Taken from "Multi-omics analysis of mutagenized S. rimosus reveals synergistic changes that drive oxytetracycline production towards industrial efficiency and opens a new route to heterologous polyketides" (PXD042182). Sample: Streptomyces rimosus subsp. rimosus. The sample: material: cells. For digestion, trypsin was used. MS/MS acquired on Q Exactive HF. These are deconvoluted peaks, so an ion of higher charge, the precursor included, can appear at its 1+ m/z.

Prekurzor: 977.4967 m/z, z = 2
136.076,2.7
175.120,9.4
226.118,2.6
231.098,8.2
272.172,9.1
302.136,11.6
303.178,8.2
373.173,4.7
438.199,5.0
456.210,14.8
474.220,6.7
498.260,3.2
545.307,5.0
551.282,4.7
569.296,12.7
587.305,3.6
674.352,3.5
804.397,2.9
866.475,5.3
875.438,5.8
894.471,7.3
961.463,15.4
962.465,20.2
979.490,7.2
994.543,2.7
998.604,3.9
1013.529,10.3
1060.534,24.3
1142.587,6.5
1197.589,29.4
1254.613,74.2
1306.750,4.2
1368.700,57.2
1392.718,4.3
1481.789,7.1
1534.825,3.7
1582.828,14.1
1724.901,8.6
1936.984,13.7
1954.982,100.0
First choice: TEAATILGHVSAEEIEAGR (confidence 99%)
Modified residues: none | Calculated monoisotopic mass: 1952.9803 Da | Error: -0.8 ppm | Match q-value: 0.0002 | From protein: Phenolphthiocerol synthesis polyketide synthase type I Pks15/1 (SRIMR7_01755, A0ABY3YSW9) | Organism: Streptomyces rimosus
Peak identities:
y12: 1254.61
y11: 1197.59
y10: 1060.53
y9: 961.46
b5-H2O: 456.21
b6-H2O: 569.30
b3: 302.14
y1: 175.12
b2: 231.10
y3: 303.18
b9: 894.47
b5: 474.22
a9: 866.48
y5: 545.31
b4: 373.17
b6: 587.31
y6: 674.35